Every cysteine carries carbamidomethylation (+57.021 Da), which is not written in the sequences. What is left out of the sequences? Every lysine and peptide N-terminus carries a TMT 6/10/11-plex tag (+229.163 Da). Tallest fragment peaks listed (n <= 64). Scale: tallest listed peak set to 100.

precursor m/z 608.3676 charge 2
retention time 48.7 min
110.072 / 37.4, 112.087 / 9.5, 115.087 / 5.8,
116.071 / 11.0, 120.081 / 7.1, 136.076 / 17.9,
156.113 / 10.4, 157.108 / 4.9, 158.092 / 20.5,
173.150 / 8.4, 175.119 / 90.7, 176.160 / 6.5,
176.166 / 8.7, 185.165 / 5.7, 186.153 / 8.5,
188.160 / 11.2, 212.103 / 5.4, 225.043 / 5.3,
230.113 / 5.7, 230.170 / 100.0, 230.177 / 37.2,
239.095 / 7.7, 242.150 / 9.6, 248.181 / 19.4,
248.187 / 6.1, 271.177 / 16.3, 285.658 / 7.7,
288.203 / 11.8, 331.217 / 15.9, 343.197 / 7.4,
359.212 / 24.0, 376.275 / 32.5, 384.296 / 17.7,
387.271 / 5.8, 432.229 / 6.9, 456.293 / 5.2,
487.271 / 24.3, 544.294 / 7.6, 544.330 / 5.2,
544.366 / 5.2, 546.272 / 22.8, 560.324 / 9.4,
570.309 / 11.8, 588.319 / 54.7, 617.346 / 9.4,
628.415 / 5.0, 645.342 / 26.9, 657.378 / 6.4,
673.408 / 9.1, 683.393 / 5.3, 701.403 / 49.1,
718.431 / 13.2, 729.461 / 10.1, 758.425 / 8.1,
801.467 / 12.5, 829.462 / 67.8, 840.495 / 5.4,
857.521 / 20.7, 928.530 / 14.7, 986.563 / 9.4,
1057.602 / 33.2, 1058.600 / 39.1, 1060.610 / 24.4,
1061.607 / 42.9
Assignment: EQTLQVLR [very high, 99%]
Modified residues: only the fixed ones | Precursor error: +1.7 ppm | Cleavages seen: 7 of 7 | Protein: Dolichyl pyrophosphate Man9GlcNAc2 alpha-1,3-glucosyltransferase (ALG6, Q9Y672) | Protein's organism: Homo sapiens | Precursor neutral mass: 1214.721 Da
Assignments:
110.072 / 37.4 [?], 112.087 / 9.5 [imm(R-NH3)], 115.087 / 5.8 [?],
116.071 / 11.0 [?], 120.081 / 7.1 [?], 136.076 / 17.9 [?],
156.113 / 10.4 [?], 157.108 / 4.9 [y1-H2O], 158.092 / 20.5 [y1-NH3],
173.150 / 8.4 [?], 175.119 / 90.7 [y1], 176.160 / 6.5 [?],
176.166 / 8.7 [?], 185.165 / 5.7 [?], 186.153 / 8.5 [?],
188.160 / 11.2 [?], 212.103 / 5.4 [?], 225.043 / 5.3 [?],
230.113 / 5.7 [?], 230.170 / 100.0 [tag ion], 230.177 / 37.2 [?],
239.095 / 7.7 [?], 242.150 / 9.6 [?], 248.181 / 19.4 [?],
248.187 / 6.1 [?], 271.177 / 16.3 [y2-NH3], 285.658 / 7.7 [?],
288.203 / 11.8 [y2], 331.217 / 15.9 [a1], 343.197 / 7.4 [int(QTL)],
359.212 / 24.0 [b1], 376.275 / 32.5 [?], 384.296 / 17.7 [?],
387.271 / 5.8 [y3], 432.229 / 6.9 [?], 456.293 / 5.2 [?],
487.271 / 24.3 [b2], 544.294 / 7.6 [?], 544.330 / 5.2 [?],
544.366 / 5.2 [?], 546.272 / 22.8 [?], 560.324 / 9.4 [a3],
570.309 / 11.8 [b3-H2O], 588.319 / 54.7 [b3], 617.346 / 9.4 [?],
628.415 / 5.0 [y5], 645.342 / 26.9 [?], 657.378 / 6.4 [?],
673.408 / 9.1 [a4], 683.393 / 5.3 [b4-H2O], 701.403 / 49.1 [b4],
718.431 / 13.2 [?], 729.461 / 10.1 [y6], 758.425 / 8.1 [?],
801.467 / 12.5 [a5], 829.462 / 67.8 [b5], 840.495 / 5.4 [y7-NH3],
857.521 / 20.7 [y7], 928.530 / 14.7 [b6], 986.563 / 9.4 [?],
1057.602 / 33.2 [?], 1058.600 / 39.1 [?], 1060.610 / 24.4 [?],
1061.607 / 42.9 [?]

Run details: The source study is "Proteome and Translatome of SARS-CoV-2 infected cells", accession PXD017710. The origin of the sample is Homo sapiens. Experimental condition: run type: fraction series; material: cells; fraction: 4. Proteins were proteolysed with trypsin. Which instrument and fragmentation? Q Exactive HF and HCD.